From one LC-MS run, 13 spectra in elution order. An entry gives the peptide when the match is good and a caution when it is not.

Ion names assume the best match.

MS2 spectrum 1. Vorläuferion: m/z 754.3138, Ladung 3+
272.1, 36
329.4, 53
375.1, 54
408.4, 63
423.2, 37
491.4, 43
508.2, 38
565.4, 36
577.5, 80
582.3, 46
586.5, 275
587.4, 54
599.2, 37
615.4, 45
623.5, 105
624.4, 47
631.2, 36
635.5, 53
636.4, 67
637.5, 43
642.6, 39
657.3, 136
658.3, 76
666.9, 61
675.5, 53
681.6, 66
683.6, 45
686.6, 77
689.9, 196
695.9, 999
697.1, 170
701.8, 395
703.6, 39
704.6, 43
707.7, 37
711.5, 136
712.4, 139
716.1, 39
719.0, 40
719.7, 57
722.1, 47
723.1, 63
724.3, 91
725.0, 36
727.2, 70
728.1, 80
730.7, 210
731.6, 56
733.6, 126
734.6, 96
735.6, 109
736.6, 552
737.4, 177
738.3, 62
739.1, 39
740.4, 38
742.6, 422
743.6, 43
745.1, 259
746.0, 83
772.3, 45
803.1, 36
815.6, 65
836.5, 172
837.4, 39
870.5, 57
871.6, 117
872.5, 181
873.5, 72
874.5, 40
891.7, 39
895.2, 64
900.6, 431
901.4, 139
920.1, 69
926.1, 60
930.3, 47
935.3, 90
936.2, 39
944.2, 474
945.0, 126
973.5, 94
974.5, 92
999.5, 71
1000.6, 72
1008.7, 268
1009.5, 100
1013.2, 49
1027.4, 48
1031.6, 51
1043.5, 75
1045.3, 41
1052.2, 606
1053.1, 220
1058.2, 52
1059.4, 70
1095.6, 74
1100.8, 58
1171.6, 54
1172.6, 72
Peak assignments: none
Interpretation: none found

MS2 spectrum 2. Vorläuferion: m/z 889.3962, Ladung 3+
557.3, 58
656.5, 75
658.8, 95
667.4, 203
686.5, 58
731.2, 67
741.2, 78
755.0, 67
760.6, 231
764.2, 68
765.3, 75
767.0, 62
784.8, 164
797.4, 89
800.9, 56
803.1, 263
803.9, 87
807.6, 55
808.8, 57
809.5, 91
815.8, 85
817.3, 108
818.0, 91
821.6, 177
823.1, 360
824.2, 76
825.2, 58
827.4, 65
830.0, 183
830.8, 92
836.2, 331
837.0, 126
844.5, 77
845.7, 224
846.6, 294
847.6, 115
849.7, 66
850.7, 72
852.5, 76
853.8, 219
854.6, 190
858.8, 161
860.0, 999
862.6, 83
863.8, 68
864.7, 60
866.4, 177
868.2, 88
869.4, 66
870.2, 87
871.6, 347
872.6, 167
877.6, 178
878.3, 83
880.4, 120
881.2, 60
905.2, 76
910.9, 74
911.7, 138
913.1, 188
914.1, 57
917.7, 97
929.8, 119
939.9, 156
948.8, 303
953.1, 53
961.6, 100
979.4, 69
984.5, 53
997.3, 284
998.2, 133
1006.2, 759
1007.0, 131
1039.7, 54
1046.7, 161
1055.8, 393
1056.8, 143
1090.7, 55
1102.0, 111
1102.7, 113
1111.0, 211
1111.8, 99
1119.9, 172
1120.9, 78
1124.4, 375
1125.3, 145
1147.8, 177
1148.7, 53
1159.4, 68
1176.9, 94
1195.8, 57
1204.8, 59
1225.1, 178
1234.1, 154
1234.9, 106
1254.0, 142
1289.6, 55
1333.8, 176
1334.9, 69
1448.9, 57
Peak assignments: y8 = 846.6 | y11 = 1147.8 | y14 = 1448.9 | y16++ = 845.7 | y18++ = 929.8 | y19++ = 1006.2 | y20++ = 1055.8 | y21++ = 1119.9 | b5 = 557.3 | b6 = 656.5 | b7 = 809.5 | b8 = 880.4 | b14++ = 760.6 | b16++ = 853.8 | b23++ = 1254.0 | b8-H2O = 862.6 | y13++ or b12++ = 667.4 | y9 or b18++ = 961.6 | y13 or b12 = 1333.8 | y8 isotope = 847.6 | b8 isotope = 881.2 | y11 isotope = 1148.7
Interpretation: AEDLQVDAPLQDGEGEDTVRETVAA and a calcium ion in place of two protons (+37.947 Da), position not fixed by the fragments - strong

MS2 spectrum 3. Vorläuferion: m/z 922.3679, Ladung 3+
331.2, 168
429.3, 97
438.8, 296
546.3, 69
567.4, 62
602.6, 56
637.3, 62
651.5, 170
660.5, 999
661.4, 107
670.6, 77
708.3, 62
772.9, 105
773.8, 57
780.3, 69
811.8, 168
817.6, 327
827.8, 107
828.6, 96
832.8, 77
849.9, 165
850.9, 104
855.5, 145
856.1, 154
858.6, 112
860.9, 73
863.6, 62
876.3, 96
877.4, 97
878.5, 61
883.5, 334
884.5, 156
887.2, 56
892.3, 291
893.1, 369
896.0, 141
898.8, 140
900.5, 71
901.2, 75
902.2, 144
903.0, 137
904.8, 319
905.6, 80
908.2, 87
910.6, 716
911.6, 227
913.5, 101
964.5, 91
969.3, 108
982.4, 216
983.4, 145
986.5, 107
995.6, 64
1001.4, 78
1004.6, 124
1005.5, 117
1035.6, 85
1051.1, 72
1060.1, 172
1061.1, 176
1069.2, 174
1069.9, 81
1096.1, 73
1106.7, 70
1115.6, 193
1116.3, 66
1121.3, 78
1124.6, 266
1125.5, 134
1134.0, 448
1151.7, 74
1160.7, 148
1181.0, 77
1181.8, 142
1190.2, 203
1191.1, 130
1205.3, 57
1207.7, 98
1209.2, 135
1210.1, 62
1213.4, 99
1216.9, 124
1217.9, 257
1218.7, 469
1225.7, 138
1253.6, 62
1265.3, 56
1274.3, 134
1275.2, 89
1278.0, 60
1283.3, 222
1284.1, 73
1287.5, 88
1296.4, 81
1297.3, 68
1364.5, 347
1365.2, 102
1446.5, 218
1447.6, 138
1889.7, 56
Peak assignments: y2 = 331.2 | y7 = 876.3 | y7++ = 438.8 | y10++ = 567.4 | y11++ = 660.5 | y14++ = 827.8 | y15++ = 892.3 | y16++ = 969.3 | y17++ = 1004.6 | y18++ = 1069.2 | y20++ = 1190.2 | y21++ = 1225.7 | y22++ = 1283.3 | y23+++ = 898.8 | b9 = 982.4 | b13 = 1446.5 | b17 = 1889.7 | b20++ = 1096.1 | b21++ = 1160.7 | b22++ = 1217.9 | b23++ = 1296.4 | y10-H2O = 1115.6 | y15-H2O++ = 883.5 | y17-H2O++ = 995.6 | y18-H2O++ = 1060.1 | y19-H2O++ = 1124.6 | y20-H2O++ = 1181.0 | b21-H2O++ = 1151.7 | b22-H2O++ = 1209.2 | b11 or y22-H2O++ = 1274.3 | b9 isotope = 983.4 | b13 isotope = 1447.6
Interpretation: AEDALEEADEYGDWGAEPGFEDRR and a calcium ion in place of two protons (+37.947 Da), position not fixed by the fragments - strong

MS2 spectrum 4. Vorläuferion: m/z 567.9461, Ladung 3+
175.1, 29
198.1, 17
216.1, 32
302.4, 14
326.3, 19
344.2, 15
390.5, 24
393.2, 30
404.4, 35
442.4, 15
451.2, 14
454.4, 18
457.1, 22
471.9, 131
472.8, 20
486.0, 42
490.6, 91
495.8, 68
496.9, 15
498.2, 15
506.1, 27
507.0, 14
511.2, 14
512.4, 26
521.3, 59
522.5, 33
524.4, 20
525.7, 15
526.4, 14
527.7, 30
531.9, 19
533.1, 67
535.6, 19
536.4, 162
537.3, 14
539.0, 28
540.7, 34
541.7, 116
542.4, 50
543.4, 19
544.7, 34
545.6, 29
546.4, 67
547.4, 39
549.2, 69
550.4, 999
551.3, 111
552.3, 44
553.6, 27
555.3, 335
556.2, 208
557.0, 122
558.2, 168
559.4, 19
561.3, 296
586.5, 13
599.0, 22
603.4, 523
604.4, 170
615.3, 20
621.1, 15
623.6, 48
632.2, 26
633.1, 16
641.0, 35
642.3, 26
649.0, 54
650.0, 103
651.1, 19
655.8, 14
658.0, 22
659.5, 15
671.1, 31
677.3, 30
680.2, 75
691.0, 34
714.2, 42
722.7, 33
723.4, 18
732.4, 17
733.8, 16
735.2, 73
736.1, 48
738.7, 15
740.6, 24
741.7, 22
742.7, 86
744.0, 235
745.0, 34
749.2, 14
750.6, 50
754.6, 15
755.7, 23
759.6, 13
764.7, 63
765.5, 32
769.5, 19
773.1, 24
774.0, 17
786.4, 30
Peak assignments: y1 = 175.1 | y3 = 393.2 | y5 = 603.4 | y12++ = 744.0 | b2 = 216.1 | b9++ = 550.4 | b9-H2O++ or b9-NH3++ = 541.7 | y9-NH3++ or y9-H2O++ = 558.2 | y5 isotope = 604.4
Interpretation: SQQLLAQYEPLAFR with a calcium ion in place of two protons (+37.947 Da) (unlocalised) - strong

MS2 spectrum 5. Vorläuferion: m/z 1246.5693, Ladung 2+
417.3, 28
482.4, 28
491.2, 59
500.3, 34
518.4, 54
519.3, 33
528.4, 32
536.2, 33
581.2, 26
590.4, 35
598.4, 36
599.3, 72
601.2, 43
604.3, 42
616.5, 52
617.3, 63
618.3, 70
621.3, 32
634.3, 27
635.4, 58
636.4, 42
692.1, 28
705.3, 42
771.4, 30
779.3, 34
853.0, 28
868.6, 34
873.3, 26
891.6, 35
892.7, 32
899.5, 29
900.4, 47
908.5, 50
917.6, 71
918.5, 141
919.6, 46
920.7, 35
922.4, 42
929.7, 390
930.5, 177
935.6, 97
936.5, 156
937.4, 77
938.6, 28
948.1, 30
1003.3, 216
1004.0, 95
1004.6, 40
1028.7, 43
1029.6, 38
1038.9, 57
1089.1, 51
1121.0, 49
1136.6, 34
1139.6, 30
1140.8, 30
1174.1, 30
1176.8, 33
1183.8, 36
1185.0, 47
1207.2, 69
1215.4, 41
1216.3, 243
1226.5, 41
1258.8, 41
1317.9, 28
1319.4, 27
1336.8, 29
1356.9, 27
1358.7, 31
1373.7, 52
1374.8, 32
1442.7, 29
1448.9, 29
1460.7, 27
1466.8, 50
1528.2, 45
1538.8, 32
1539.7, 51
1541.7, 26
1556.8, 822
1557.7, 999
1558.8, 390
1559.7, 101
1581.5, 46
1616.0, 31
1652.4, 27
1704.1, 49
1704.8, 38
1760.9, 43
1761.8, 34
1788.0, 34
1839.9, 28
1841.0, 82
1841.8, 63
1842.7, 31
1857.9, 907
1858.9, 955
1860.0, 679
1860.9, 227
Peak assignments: y5 = 491.2 | y6 = 604.3 | y7 = 705.3 | y8 = 868.6 | y9 = 1028.7 | y12 = 1373.7 | y13 = 1460.7 | y14 = 1557.7 | y17 = 1858.9 | y17++ = 929.7 | y18++ = 1003.3 | b6 = 634.3 | b9 = 935.6 | b16 = 1788.0 | y4-NH3 = 417.3 | y10-H2O = 1139.6 | y13-H2O = 1442.7 | y14-H2O = 1539.7 | y17-H2O = 1841.0 | b6-NH3 = 617.3 | b8-NH3 = 771.4 | b9-H2O = 917.6 | b9-NH3 = 918.5 | a10 = 1004.6 | b9-NH3 isotope = 919.6 | y12 isotope = 1374.8 | y14 isotope = 1558.8 | y17 isotope = 1860.0
Interpretation: VNTTAFPGFPSN(deam)TEC(cam)YTLGASEK - weak; else VN(deam)TTAFPGFPSNTEC(cam)YTLGASEK - very weak

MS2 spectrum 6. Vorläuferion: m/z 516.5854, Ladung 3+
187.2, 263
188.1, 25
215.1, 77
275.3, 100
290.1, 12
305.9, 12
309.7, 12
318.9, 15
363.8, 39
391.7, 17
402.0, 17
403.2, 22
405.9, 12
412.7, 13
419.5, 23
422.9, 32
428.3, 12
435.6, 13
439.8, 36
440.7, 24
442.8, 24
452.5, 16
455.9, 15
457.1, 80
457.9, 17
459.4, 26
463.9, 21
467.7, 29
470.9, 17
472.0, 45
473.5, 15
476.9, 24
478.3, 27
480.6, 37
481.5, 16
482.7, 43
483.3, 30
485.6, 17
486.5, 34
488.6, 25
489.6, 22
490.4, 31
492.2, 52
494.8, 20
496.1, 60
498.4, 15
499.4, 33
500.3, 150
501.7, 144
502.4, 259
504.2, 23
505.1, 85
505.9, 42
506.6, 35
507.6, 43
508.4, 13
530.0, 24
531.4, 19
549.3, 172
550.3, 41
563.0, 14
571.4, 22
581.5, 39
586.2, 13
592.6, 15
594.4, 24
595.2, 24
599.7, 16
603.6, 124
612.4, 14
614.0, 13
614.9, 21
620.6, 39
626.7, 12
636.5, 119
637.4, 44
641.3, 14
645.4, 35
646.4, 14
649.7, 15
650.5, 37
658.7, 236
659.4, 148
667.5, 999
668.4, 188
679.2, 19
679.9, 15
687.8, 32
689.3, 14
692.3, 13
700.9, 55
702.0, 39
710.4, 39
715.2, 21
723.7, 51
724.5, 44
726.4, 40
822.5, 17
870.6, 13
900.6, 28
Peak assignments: y5 = 549.3 | y5++ = 275.3 | y6 = 636.5 | y9++ = 530.0 | y10++ = 603.6 | y11++ = 667.5 | b2 = 215.1 | b4 = 490.4 | b6 = 726.4 | b8++ = 500.3 | b5-H2O = 571.4 | a2 = 187.2 | y11-H2O++ or y11-NH3++ = 658.7 | y5 isotope = 550.3 | y6 isotope = 637.4
Interpretation: TIQFVDWSPTGFK + a sodium ion in place of a proton (+21.982 Da) (site open) - strong

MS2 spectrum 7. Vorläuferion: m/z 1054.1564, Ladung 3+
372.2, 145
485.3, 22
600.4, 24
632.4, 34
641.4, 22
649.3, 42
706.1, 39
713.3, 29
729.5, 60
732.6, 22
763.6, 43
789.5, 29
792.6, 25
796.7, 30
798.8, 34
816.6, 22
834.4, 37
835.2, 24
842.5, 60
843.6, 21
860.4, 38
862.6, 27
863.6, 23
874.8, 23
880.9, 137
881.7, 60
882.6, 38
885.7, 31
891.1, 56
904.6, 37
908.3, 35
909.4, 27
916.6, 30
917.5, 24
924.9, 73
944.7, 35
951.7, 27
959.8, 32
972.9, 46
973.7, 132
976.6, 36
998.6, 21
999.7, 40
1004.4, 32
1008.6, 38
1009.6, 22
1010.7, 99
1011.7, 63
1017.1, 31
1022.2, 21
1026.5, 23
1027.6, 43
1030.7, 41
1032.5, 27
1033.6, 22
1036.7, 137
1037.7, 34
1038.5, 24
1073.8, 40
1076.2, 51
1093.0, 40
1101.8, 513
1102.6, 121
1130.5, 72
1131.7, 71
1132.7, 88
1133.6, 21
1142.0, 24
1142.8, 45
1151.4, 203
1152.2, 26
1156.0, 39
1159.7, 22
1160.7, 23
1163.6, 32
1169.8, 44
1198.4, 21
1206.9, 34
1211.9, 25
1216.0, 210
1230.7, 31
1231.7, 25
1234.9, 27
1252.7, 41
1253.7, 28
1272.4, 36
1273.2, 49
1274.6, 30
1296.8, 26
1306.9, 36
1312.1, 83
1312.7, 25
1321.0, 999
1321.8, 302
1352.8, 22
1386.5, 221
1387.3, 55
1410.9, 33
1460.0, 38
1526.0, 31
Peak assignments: y3 = 485.3 | y4 = 632.4 | y7 = 916.6 | y20++ = 1101.8 | y22++ = 1216.0 | y24++ = 1321.0 | y24+++ = 880.9 | y25++ = 1386.5 | y26+++ = 973.7 | b7 = 860.4 | y8-NH3 = 1036.7 | b3-H2O = 372.2 | b6-H2O = 713.3 | y21++ or b22++ = 1151.4 | y24-H2O++ or y24-NH3++ = 1312.1 | y8-NH3 isotope = 1037.7
Interpretation: ELM(ox)MPLEVGENSFAAN(deam)GQATHGNLFYFR - strong
Modifications: oxidation on M3 and deamidation on N16
Residues the ladder does not order: E1-L2, P5-L6, G9-H21, G22-L24, Y26-R28

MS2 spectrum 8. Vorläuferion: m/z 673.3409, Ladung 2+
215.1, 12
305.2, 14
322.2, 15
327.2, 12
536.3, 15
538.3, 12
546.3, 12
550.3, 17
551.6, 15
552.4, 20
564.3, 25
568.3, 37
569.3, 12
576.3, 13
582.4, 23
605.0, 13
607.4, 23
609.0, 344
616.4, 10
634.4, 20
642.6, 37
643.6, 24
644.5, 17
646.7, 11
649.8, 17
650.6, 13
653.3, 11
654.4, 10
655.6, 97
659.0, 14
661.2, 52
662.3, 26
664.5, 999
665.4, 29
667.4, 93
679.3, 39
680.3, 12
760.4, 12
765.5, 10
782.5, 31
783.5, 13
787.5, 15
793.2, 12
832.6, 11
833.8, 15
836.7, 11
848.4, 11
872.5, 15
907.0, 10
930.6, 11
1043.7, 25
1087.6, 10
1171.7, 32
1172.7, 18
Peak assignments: none
Interpretation: unassigned

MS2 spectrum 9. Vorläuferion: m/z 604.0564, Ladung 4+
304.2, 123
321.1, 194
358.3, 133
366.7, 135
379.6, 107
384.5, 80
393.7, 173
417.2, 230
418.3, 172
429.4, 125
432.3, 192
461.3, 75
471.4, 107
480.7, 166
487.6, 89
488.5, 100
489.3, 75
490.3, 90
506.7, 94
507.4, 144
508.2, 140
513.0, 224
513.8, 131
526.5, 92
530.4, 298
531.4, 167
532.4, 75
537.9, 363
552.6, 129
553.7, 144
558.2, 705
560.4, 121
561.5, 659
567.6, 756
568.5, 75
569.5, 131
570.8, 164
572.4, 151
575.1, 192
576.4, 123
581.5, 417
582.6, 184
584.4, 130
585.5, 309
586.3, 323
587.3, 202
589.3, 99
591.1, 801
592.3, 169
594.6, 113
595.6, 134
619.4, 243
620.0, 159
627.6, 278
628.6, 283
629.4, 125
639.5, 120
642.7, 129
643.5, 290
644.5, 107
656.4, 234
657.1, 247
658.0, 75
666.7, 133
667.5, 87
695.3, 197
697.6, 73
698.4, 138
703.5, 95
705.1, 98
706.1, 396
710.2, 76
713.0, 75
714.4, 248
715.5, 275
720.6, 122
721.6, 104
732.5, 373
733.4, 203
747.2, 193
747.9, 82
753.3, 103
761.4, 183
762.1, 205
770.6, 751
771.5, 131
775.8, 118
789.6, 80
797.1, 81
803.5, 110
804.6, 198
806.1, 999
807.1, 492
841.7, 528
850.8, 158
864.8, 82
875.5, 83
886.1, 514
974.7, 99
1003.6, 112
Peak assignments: none
Interpretation: not identified

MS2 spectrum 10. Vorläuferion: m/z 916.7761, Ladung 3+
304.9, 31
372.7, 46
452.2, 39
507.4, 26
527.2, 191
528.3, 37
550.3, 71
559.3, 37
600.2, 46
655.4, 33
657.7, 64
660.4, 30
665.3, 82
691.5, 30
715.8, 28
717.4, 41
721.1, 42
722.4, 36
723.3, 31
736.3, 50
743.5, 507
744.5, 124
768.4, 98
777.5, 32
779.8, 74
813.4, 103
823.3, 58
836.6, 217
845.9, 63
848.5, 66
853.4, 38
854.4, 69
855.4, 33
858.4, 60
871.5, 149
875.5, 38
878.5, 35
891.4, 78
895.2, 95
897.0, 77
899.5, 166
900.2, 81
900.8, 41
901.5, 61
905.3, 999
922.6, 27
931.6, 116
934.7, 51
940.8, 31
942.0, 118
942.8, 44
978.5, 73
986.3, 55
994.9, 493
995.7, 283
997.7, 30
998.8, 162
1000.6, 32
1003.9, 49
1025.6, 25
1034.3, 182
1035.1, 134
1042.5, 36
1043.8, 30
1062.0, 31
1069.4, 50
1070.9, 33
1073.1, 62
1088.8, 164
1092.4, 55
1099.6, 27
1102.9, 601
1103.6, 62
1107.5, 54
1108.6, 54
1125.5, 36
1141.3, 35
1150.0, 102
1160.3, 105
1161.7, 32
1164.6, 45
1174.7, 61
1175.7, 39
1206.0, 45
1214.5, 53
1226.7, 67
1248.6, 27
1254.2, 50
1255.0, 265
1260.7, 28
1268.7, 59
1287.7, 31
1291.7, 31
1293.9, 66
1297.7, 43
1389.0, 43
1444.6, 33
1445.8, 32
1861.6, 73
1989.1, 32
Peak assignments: none
Interpretation: not identified

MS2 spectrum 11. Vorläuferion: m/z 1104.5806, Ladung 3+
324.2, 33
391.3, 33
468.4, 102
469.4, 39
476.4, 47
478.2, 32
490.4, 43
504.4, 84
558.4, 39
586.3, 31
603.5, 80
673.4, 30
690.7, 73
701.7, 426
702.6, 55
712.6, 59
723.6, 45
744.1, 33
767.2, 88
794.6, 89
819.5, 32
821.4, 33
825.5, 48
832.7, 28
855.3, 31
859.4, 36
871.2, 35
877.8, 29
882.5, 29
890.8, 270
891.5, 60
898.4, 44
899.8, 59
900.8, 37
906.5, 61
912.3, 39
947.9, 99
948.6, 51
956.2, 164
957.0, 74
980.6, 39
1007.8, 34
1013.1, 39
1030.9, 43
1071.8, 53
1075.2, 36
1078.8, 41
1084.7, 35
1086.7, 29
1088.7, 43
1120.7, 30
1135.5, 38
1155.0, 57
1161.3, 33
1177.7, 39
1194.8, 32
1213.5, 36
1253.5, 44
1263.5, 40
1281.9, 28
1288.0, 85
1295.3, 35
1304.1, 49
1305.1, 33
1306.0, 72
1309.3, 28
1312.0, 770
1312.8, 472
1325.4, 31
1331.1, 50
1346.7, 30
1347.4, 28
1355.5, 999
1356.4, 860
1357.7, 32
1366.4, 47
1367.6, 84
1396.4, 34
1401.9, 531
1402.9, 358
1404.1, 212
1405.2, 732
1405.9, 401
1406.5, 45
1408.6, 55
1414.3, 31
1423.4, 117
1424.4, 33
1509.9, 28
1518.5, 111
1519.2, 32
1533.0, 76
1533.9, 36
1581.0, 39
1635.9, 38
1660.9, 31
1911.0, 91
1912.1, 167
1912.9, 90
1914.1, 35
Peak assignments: y4 = 468.4 | y7 = 723.6 | y8 = 794.6 | y10 = 1007.8 | y11 = 1078.8 | y14 = 1401.9 | y14++ = 701.7 | y15 = 1533.0 | y15++ = 767.2 | y17 = 1660.9 | y26++ = 1263.5 | y27++ = 1312.0 | y28++ = 1355.5 | y29++ = 1405.2 | y31++ = 1518.5 | b3 = 391.3 | b4 = 504.4 | b5 = 603.5 | b15 = 1581.0 | b18++ = 890.8 | b19 = 1911.0 | b19++ = 956.2 | b26++ = 1295.3 | b28++ = 1366.4 | b11-H2O = 1177.7 | a4 = 476.4 | y4 isotope = 469.4 | y14 isotope = 1402.9 | y15 isotope = 1533.9
Interpretation: YINIVSPTDVAANISAGAMPPEANVAAALPVPR with a sodium ion in place of a proton (+21.982 Da) (unlocalised) - strong

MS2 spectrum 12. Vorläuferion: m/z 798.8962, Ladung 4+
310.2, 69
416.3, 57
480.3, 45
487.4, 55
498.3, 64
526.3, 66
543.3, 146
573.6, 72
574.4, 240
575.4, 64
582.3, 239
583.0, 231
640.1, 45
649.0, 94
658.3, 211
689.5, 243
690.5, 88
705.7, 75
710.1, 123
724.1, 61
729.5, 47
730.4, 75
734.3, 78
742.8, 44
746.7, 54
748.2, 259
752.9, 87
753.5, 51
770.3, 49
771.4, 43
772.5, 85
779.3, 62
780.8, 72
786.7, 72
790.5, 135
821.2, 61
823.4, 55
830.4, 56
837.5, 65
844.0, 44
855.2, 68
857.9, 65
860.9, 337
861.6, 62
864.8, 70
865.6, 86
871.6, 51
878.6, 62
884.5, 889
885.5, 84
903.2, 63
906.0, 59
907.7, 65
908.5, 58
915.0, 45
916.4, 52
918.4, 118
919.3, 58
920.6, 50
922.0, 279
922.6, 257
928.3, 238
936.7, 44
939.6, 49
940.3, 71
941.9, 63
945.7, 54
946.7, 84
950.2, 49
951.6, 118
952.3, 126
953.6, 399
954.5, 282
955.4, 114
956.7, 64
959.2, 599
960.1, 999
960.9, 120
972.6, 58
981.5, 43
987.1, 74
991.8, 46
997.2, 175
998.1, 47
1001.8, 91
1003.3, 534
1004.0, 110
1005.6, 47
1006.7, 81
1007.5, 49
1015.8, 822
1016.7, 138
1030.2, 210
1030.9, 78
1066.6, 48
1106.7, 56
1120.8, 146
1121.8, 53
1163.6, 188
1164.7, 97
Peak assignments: y3 = 416.3 | y4 = 487.4 | y5 = 574.4 | y6 = 689.5 | y7 = 790.5 | y8 = 953.6 | y9 = 1066.6 | y10 = 1163.6 | y23+++ = 860.9 | y24+++ = 884.5 | y26+++ = 960.1 | y27+++ = 1003.3 | b5 = 543.3 | b18++ = 959.2 | b19++ = 1015.8 | y7-H2O = 772.5 | b5-NH3 = 526.3 | b19-H2O++ = 1006.7 | y20++ or b21++ = 1120.8 | y5 isotope = 575.4 | y8 isotope = 954.5 | y10 isotope = 1164.7
Interpretation: DAENLAAMHAELILDTLGIPIYTDSALQR + a potassium ion in place of a proton (+37.956 Da) (site open) - strong

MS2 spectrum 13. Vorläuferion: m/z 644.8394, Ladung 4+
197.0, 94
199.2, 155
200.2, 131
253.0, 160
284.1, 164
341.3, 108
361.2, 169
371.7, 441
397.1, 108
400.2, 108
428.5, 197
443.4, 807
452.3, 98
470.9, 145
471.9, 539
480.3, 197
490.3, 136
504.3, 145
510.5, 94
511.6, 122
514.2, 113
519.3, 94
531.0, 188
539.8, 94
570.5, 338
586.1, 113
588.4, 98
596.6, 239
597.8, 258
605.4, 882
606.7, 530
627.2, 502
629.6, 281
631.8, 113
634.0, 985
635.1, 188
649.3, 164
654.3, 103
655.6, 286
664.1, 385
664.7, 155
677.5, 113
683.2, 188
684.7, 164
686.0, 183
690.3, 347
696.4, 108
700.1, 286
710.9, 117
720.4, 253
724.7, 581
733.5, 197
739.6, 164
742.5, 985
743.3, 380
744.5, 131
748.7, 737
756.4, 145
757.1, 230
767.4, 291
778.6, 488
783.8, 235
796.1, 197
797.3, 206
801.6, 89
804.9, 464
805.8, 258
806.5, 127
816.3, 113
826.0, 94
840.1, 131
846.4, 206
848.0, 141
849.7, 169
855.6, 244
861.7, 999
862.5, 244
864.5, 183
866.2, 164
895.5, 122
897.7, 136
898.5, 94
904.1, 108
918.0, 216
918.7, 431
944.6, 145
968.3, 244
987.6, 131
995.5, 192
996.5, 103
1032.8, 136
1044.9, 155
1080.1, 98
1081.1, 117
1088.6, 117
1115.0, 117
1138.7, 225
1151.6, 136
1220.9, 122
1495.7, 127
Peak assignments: y3 = 361.2 | y4 = 490.3 | y5 = 605.4 | y6 = 742.5 | y6++ = 371.7 | y7 = 855.6 | y10 = 1138.7 | y12++ = 683.2 | y15++ = 846.4 | b4 = 514.2 | b7++ = 443.4 | b13 = 1495.7 | b13++ = 748.7 | b14++ = 804.9 | b15++ = 861.7 | b16++ = 918.0 | a2 = 199.2 | y14++ or b14-H2O++ = 796.1 | y6 isotope = 743.3
Interpretation: LIWTAFDTPELIGILLHDETIK with a calcium ion in place of two protons (+37.947 Da); the site is not settled - strong

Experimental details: Organism: Trypanosoma brucei brucei TREU927. Sample conditions: strain: TREU927; material: affinity-purified mitoribosomal small subunit assembly intermediate. The proteins were cleaved with trypsin. The instrument in this experiment was LTQ Orbitrap Elite. Low-resolution MS/MS; allow 0.5 m/z on fragment masses.